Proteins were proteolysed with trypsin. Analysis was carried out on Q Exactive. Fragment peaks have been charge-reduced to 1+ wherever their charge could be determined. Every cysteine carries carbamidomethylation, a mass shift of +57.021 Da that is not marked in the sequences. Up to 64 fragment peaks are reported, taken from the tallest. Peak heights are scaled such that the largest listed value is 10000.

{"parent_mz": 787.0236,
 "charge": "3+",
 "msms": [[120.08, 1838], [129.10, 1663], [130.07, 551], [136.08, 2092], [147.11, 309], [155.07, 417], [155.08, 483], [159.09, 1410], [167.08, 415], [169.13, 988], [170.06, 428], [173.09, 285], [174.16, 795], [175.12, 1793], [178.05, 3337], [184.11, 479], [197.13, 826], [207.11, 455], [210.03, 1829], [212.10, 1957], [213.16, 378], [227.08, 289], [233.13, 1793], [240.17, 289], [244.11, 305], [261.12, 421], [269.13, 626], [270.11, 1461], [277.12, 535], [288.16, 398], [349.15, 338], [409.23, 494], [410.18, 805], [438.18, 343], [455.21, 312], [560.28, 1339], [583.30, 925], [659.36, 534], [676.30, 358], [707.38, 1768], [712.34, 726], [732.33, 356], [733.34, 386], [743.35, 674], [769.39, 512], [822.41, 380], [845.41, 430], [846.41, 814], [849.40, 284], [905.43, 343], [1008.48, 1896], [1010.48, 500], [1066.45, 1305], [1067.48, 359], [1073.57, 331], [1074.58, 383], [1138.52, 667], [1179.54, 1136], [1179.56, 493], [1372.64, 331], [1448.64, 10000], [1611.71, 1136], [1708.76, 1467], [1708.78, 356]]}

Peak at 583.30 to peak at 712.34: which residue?
Measured gap 129.04 versus residue mass 129.04: a match to glutamate (E).

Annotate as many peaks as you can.
1448.64: y13
136.08: Y immonium
212.10: int PN
1008.48: b9
175.12: y1
233.13: int PY-28
1708.76: y15
270.11: int PGD
159.09: W immonium
1066.45: y9
1179.54: y10
1611.71: y14
169.13: int PV-28
583.30: y5
197.13: int PV
712.34: y6
269.13: int GPN
409.23: y3
155.08: int GP
184.11: int PN-28
261.12: int PY
676.30: y12^2
438.18: b4-17
455.21: b4
244.11: b2
849.40: y7

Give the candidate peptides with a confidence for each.
WGPNPVPYPGDLGCHESSPHR (confidence 99%)